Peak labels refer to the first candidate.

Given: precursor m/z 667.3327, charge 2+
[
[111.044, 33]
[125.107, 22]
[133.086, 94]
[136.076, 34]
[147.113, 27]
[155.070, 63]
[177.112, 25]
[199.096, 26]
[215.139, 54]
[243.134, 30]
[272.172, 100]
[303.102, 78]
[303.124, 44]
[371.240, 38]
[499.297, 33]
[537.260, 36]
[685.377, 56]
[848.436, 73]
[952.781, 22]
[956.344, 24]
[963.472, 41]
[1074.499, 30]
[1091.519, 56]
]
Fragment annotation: 136.076 = imm(Y); 215.139 = a2; 243.134 = b2; 272.172 = y2; 371.240 = y3; 499.297 = y4; 537.260 = y8-H2O++; 685.377 = y5; 848.436 = y6; 963.472 = y7; 1074.499 = y8-NH3; 1091.519 = y8
Putative peptide: IEQDYWQVPR
Certainty: almost certain
Modifications: none | Order taken from the database: I1-E2, P9-R10

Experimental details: The sample originates from Homo sapiens. Recorded for this sample: material: buccal epithelial cells; clinical group: schizophrenia. The peptides result from digestion with trypsin. The peptide ions were fragmented by HCD; the mass spectrometer was Q Exactive HF-X.